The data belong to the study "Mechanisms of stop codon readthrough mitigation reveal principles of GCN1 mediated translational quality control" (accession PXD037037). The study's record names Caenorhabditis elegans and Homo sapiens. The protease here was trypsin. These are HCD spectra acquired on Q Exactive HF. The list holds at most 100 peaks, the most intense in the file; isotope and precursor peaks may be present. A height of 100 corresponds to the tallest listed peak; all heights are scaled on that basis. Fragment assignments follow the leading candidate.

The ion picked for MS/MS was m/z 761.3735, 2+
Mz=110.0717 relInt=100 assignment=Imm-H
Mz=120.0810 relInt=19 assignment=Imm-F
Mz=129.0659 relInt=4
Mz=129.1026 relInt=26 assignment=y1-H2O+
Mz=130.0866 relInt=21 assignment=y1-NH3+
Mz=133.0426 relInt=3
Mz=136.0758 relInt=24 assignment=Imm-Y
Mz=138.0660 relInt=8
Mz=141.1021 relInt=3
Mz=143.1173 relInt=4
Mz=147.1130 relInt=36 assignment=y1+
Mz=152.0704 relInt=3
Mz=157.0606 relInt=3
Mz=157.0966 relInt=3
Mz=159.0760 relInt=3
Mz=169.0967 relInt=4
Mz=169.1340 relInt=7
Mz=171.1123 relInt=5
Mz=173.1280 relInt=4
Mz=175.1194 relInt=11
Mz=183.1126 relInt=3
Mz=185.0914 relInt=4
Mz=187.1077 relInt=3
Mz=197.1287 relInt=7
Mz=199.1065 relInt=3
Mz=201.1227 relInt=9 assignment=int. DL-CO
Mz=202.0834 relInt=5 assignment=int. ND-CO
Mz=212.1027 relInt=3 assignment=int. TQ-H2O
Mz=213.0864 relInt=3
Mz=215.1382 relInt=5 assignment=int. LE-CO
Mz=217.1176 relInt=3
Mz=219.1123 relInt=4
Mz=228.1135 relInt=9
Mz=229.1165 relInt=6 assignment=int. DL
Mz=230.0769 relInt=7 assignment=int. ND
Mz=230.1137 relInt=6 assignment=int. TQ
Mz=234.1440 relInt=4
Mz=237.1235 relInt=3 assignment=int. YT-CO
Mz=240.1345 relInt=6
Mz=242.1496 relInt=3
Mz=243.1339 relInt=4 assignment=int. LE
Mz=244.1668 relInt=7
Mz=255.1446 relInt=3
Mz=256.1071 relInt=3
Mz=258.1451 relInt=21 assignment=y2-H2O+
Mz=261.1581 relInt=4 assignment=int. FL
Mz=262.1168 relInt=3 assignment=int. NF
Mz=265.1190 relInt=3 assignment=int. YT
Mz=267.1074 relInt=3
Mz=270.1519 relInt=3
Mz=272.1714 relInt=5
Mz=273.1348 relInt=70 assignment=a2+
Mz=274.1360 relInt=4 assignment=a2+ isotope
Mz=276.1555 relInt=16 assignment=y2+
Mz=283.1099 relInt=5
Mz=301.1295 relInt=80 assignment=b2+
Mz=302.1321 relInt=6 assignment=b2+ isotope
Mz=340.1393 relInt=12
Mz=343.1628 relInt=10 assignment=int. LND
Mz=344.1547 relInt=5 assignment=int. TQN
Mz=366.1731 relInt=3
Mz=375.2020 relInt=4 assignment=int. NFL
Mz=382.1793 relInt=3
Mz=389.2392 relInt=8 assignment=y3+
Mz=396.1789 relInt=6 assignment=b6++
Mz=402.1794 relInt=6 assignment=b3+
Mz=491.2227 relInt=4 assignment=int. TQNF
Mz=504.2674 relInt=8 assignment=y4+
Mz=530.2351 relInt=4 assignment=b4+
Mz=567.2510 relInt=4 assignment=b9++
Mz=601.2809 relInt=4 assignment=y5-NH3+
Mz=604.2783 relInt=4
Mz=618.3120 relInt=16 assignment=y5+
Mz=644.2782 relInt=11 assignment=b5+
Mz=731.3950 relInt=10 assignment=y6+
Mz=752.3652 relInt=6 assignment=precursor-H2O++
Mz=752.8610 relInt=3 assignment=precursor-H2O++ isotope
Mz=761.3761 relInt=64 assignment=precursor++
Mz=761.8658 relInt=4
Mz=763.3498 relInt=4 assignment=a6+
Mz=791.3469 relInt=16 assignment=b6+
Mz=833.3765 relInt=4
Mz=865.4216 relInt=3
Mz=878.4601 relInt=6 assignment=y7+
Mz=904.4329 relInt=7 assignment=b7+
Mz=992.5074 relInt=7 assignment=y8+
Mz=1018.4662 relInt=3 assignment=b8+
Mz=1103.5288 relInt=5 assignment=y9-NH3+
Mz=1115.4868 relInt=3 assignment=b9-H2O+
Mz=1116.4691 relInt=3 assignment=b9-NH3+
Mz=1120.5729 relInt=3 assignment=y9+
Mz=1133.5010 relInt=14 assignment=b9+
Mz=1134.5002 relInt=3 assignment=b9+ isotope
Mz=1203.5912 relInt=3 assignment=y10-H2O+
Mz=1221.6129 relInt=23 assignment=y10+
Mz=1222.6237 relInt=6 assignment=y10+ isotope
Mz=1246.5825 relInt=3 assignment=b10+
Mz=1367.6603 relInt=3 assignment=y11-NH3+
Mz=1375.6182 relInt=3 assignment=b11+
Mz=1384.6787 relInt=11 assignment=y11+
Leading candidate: HYTQNFLNDLEK, secure, 99%
Modifications: none
Elemental formula: C68H100N18O22
Mass error: +4.3 ppm
Intensity explained: 82%
Bond coverage: 11 of 11
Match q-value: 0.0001
From protein: TPR_REGION domain-containing protein (ddl-3, Q9XW00)
Residues: 372-383
Taxon: Caenorhabditis elegans
Observed mass: 1520.732 Da
Residues the ladder does not order: none